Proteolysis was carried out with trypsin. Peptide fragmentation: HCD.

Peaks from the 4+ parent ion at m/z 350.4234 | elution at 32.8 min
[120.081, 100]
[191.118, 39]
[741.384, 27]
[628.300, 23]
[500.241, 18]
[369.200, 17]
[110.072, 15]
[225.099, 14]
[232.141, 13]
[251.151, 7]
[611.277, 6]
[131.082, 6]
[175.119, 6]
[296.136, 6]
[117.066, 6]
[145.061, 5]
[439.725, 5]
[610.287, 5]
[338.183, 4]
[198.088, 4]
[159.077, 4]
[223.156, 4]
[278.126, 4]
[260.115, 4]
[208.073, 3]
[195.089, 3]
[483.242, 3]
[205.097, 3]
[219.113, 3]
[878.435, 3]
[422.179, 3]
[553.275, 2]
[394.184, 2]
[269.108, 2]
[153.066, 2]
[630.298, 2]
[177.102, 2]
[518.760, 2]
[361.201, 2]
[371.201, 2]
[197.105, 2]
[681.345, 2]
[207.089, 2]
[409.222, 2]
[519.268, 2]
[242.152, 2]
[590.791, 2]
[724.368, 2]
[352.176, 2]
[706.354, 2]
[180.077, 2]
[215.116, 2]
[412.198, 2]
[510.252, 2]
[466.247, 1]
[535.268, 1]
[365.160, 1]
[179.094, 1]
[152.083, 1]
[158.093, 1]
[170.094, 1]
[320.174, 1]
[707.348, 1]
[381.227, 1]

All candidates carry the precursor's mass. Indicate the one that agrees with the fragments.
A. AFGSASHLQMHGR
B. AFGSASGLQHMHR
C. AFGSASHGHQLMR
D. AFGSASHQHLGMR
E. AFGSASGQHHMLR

Which one? A, AFGSASHLQMHGR.

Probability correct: 99%
Explained peaks: 120.08: immonium F, 191.12: a2, 741.38: y6, 628.30: y5, 500.24: y4, 369.20: y3, 110.07: immonium H, 225.10: int SH, 232.14: y2, 251.15: int HL, 611.28: y5-NH3, 131.08: int SA-CO, 175.12: y1, 296.14: int ASH, 117.07: int GS-CO, 145.06: int GS, 439.73: y7²⁺, 338.18: int SHL, 159.08: int SA, 223.16: int HL-CO, 278.13: int ASH-H2O, 195.09: int HG, 483.24: y8²⁺, 205.10: int FG, 219.11: b2, 553.28: y10-H2O²⁺, 269.11: int MH, 177.10: int FG-CO, 518.76: y9²⁺, 197.11: int SH-CO, 207.09: int SH-H2O, 409.22: int ASHL, 242.15: int LQ, 590.79: y11²⁺, 352.18: y3-NH3, 215.12: y2-NH3, 510.25: y9-NH3²⁺, 158.09: y1-NH3, 320.17: int SHL-H2O